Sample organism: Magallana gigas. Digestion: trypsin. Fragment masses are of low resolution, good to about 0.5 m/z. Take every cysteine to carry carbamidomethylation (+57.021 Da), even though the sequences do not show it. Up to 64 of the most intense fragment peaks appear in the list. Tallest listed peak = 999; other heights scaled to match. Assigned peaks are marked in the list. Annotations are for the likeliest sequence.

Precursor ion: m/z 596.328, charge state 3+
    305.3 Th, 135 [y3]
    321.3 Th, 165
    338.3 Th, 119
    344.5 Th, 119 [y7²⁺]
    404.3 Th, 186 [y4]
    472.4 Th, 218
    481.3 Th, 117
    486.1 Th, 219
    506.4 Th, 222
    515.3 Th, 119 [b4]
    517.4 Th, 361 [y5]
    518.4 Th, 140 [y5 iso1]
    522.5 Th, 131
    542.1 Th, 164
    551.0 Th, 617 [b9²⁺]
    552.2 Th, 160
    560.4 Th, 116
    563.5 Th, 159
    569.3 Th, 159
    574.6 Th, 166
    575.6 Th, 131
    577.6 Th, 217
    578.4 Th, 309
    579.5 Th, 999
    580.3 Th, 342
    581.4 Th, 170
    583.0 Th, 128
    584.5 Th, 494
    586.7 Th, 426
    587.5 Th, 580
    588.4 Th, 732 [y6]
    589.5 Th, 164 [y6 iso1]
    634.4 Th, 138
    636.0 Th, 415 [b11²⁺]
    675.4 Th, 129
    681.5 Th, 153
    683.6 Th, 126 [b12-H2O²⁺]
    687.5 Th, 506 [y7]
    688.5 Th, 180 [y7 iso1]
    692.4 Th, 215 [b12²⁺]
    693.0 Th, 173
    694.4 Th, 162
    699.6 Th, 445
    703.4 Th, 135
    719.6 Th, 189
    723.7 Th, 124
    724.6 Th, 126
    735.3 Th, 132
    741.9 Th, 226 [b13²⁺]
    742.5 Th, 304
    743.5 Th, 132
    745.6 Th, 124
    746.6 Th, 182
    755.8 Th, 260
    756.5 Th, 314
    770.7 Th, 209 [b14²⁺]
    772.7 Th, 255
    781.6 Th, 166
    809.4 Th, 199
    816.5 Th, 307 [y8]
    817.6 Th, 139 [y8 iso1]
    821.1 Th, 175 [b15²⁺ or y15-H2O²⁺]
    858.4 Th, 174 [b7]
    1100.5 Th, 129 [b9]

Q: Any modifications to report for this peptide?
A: Nope.

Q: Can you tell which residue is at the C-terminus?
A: K = lysine.

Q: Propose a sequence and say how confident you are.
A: KSWINNDLEVALVGTK
Posterior probability: 99%